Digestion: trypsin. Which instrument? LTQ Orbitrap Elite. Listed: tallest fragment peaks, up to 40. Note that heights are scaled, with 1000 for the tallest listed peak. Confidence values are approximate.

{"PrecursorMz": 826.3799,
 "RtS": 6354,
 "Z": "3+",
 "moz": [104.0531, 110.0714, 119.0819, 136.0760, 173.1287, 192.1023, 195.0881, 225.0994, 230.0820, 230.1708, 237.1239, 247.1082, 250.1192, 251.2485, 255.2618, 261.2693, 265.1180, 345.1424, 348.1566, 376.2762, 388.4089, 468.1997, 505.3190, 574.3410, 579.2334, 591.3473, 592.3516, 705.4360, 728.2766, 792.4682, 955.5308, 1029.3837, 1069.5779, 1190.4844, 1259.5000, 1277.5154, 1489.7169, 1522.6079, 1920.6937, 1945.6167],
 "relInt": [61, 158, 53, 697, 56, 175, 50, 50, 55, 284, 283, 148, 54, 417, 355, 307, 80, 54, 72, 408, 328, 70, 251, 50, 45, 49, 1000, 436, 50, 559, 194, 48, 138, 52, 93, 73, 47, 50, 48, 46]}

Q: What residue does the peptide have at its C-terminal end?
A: Lysine (K)

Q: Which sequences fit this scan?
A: YTTQDWGHSNSMNYSLSEK[+229.1629]
Reliability: secure

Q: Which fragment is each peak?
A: 376.28 y1, 505.32 y2, 592.35 y3, 705.44 y4, 792.47 y5, 955.53 y6, 1069.58 y7, 265.12 b2, 1190.48 b10, 1277.52 b11, 1522.61 b13, 574.34 y3-H2O, 247.11 b2-H2O, 348.16 b3-H2O, 1259.50 b11-H2O, 237.12 a2, 195.09 int GH, 225.10 int HS, 345.14 int TQD, 468.20 int WGHS, 104.05 Imm-M, 110.07 Imm-H, 136.08 Imm-Y, 230.17 tag ion